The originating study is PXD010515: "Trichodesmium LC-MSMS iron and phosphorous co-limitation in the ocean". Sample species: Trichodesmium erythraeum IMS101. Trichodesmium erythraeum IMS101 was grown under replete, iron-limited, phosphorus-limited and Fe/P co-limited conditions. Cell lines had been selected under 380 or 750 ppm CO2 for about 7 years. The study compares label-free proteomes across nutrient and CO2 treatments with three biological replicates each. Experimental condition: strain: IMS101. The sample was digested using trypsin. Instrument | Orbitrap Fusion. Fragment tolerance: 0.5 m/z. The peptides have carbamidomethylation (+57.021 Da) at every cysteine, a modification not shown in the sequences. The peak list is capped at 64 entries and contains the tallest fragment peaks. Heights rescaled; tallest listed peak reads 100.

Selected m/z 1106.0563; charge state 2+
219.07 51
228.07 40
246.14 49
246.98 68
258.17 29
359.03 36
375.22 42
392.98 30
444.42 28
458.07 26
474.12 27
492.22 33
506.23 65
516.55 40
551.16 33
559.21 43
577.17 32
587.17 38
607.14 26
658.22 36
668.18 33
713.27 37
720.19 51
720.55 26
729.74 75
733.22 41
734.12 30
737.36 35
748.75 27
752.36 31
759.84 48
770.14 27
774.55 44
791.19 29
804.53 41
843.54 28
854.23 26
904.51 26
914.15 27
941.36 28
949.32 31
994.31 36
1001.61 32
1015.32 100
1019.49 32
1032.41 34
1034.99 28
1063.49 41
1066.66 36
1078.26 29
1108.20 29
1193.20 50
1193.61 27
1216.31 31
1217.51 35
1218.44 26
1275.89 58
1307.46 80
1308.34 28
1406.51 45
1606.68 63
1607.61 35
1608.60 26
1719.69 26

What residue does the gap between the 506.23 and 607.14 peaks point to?
It works out to 100.91, which fits threonine (T) (residue mass 101.05).

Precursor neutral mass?
The expression (m/z − 1.00728) × 2 evaluates to 2210.098 Da.

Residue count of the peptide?
20 residues in total.

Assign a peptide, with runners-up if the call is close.
1. VFSSAIAEVDENTKLTETEK - confident

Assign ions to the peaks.
y11	1307.46
b2	246.98
y4	506.23
y14	1606.68
y6	720.19
a2	219.07
y12	1406.51
y9	1063.49
b6-H2O	587.17
b7-H2O	658.22
y14 13C	1607.61
b5	492.22
a6	577.17
b10	1019.49
y8	949.32
y11 13C	1308.34
b5-H2O	474.12
b9	904.51
y15	1719.69
y5	607.14

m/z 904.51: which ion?
m/z 904.51 = b9; the first 9 residues (VFSSAIAEV), charge 1+.

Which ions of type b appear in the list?
b2, b5, b9 and b10.

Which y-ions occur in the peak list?
y4, y5, y6, y8, y9, y11, y12, y14 and y15.

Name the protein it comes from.
Nitrogenase-stabilizing/protective protein NifW (nifW, Q9KJL4), residues 39 to 58.